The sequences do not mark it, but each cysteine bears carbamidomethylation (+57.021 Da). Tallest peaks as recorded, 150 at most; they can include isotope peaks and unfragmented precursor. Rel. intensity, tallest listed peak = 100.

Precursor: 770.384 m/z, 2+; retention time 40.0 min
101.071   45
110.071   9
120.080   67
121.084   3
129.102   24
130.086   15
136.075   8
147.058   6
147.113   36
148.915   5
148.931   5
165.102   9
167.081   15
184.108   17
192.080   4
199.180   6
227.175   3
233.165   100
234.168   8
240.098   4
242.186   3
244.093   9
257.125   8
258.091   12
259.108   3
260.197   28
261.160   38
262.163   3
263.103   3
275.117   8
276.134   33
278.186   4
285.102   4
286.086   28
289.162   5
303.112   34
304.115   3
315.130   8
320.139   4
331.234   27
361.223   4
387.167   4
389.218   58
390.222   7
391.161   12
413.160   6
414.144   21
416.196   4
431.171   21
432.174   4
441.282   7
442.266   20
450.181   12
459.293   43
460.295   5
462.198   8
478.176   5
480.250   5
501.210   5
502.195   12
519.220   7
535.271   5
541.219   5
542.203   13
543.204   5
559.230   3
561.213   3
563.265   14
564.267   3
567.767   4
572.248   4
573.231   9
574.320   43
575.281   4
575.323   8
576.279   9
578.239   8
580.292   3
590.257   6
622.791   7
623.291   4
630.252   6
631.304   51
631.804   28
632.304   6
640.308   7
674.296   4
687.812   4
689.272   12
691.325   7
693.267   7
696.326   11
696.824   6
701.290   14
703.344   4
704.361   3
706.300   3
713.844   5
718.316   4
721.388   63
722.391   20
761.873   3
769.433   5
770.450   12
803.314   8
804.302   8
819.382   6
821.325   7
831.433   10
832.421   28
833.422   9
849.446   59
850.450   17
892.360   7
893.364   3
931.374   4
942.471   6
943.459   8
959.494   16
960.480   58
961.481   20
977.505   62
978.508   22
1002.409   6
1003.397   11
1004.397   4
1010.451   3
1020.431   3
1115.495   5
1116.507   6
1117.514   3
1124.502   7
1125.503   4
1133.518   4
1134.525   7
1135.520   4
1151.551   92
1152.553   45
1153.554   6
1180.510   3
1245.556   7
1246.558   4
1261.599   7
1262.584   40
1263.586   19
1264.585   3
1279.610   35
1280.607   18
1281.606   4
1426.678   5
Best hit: not identified
Neutral mass: 1538.753 Da

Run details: Origin (species): Prevotella intermedia ATCC 25611 = DSM 20706. Conditions of this sample: strain: ATCC 25611. Proteins were cut into peptides with trypsin. Instrument: Orbitrap Fusion Lumos.